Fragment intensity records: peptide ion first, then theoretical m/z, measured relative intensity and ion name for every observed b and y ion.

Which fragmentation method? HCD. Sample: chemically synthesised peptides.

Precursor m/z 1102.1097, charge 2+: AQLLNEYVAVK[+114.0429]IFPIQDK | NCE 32
147.113	3	y1
200.103	58	b2
262.140	6	y2
313.187	52	b3
390.198	14	y3
426.271	6	b4
540.314	3	b5
600.335	100	y5
601.351	21	y9(2+)
669.357	11	b6
747.404	53	y6
832.420	5	b7
860.488	21	y7
931.488	3	b8
1002.525	5	b9
1101.594	3	b10
1102.625	62	y8
1201.694	14	y9
1272.731	32	y10
1371.799	16	y11
1534.863	10	y12
1663.905	5	y13
1777.948	5	y14

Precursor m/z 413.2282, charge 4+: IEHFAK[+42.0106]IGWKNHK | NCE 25
147.113	12	y1
294.836	2	y7(3+)
380.193	12	b3
384.706	3	b6(2+)
385.209	19	y6(2+)
398.215	3	y3
424.240	4	y10(3+)
441.751	15	y7(2+)
469.926	24	y11(3+)
512.940	100	y12(3+)
526.310	8	y4
526.804	13	y8(2+)
562.322	20	y9(2+)
626.846	12	b10(2+)
635.856	44	y10(2+)
768.404	5	b6
769.410	14	y6
882.494	3	y7

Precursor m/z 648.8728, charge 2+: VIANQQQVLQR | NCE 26
175.119	21	y1
213.160	55	b2
284.197	16	b3
303.178	29	y2
398.240	8	b4
416.262	46	y3
450.257	11	y7(2+)
507.278	19	y8(2+)
515.330	25	y4
526.298	9	b5
542.797	39	y9(2+)
599.339	14	y10(2+)
643.389	35	y5
654.357	5	b6
771.447	45	y6
782.416	8	b7
881.484	7	b8
899.506	27	y7
994.568	5	b9
1013.549	39	y8
1084.586	100	y9
1122.627	3	b10
1197.670	2	y10

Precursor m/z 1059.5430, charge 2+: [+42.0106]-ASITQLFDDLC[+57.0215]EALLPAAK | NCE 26
147.113	2	y1
218.150	5	y2
289.187	2	y3
314.171	8	b3
386.240	100	y4
415.219	10	b4
499.324	19	y5
543.277	9	b5
612.408	4	y6
656.361	21	b6
683.445	2	y7
803.430	9	b7
812.488	2	y8
918.457	1	b8
972.518	5	y9
1033.484	6	b9
1085.602	2	y10
1146.568	11	b10
1200.629	3	y11
1306.598	3	b11
1315.656	7	y12
1435.641	2	b12
1462.725	11	y13
1506.678	6	b13
1575.809	3	y14
1619.762	2	b14

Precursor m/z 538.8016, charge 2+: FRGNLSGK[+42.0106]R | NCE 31
175.119	49	y1
304.177	22	b2
345.224	15	y2
361.198	3	b3
402.246	11	y3
465.267	3	y8(2+)
475.241	4	b4
489.278	30	y4
588.325	17	b5
602.362	15	y5
675.357	18	b6
716.405	12	y6
732.379	19	b7
773.426	100	y7
902.484	40	b8

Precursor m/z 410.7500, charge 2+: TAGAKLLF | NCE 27
166.086	48	y1
173.092	78	b2
230.114	6	b3
279.170	5	y2
301.151	3	b4
360.226	4	y7(2+)
392.254	1	y3
429.246	5	b5
520.349	9	y4
542.330	23	b6
591.386	7	y5
648.408	100	y6
655.414	20	b7
719.445	27	y7

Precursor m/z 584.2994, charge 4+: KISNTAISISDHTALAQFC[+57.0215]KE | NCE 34
148.060	100	y1
242.186	11	b2
276.155	57	y2
356.160	23	y5(2+)
408.235	8	b8(2+)
436.186	47	y3
443.261	9	b4
544.309	66	b5
583.254	45	y4
584.648	15	b17(3+)
602.793	9	y10(2+)
615.346	98	b6
634.336	9	b12(2+)
684.859	9	b13(2+)
703.822	28	y12(2+)
720.378	55	b14(2+)
728.430	25	b7
760.364	19	y13(2+)
776.920	15	b15(2+)
782.350	23	y6
803.880	68	y14(2+)
812.439	19	b16(2+)
860.422	17	y15(2+)
966.471	11	y8
1067.519	15	y9

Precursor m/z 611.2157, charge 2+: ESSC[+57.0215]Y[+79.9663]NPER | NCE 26
175.119	18	y1
217.082	8	b2
304.114	1	b3
304.162	6	y2
401.214	99	y3
459.662	56	y6(2+)
464.145	1	b4
503.178	100	y7(2+)
515.257	57	y4
546.694	14	y8(2+)
758.287	69	y5
821.217	3	b6
918.318	23	y6
1005.350	27	y7
1092.382	2	y8

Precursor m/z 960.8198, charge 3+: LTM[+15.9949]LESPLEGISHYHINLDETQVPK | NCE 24
244.166	18	y2
362.174	18	b3
475.258	9	b4
604.301	8	b5
691.333	6	b6
797.405	4	y13(2+)
840.921	7	y14(2+)
862.919	5	b15(2+)
919.461	3	b16(2+)
925.973	17	y16(2+)
990.495	6	y17(2+)
1030.513	3	b9
1043.537	5	y9
1095.563	73	y19(2+)
1139.079	100	y20(2+)
1156.621	3	y10
1203.600	50	y21(2+)
1260.142	45	y22(2+)
1269.613	3	b22(2+)
1287.650	4	b12
1293.680	4	y11
1319.147	12	b23(2+)
1333.660	12	y23(2+)

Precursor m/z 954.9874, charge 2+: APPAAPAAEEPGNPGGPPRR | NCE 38
169.097	64	b2
175.119	33	y1
266.150	49	b3
337.187	100	b4
408.224	66	b5
502.773	13	y10(2+)
505.277	6	b6
525.326	7	y4
567.294	3	y11(2+)
576.314	12	b7
582.347	3	y5
647.351	3	b8
667.334	7	y13(2+)
736.421	16	y7
751.379	51	y15(2+)
776.394	3	b9
786.898	17	y16(2+)
822.416	5	y17(2+)
870.942	42	y18(2+)
905.436	10	b10
919.469	56	y19(2+)
1004.538	51	y10
1133.581	12	y11
1173.553	2	b13
1262.624	2	y12
1327.628	11	b15
1333.661	5	y13
1404.698	2	y14
1501.751	29	y15
1572.788	2	y16
1740.878	3	y18